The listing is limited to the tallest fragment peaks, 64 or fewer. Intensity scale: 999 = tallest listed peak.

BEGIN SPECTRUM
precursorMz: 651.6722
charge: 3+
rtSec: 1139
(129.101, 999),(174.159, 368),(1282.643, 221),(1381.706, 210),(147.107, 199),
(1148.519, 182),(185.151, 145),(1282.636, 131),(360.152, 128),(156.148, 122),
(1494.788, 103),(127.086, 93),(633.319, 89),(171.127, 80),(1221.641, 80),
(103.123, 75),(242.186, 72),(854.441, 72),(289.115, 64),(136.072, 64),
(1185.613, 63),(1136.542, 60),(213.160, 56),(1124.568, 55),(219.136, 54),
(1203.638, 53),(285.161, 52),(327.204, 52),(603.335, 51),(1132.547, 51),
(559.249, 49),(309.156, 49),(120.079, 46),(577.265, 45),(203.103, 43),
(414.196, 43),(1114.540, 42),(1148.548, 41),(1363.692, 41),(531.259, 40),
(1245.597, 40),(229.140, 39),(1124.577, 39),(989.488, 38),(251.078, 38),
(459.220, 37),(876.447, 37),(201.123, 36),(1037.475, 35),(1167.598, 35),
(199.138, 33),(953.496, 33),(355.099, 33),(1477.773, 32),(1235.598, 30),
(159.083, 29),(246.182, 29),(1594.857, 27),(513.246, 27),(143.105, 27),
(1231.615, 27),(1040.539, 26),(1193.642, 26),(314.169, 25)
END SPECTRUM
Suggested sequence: SSNAVIVGTGNVNHDELVK
Conf.: 99%
Mods: none
Calculated monoisotopic mass: 1951.9963 Da
Mass error: -0.8 ppm
Bonds covered: 10 of 18
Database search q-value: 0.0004
Residues whose order the peaks leave open: S1-N3, G8-T9, G10-N11, N13-H14, D15-L17, V18-K19
Peak assignments: 129.10 -> y1-18, 246.18 -> y2, 289.12 -> b3, 360.15 -> b4, 459.22 -> b5, 603.34 -> y5, 854.44 -> y7, 953.50 -> y8, 1124.57 -> y10, 1282.64 -> y12, 1363.69 -> y13-18, 1381.71 -> y13, 1477.77 -> y14-17, 1494.79 -> y14

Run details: The protease here was trypsin.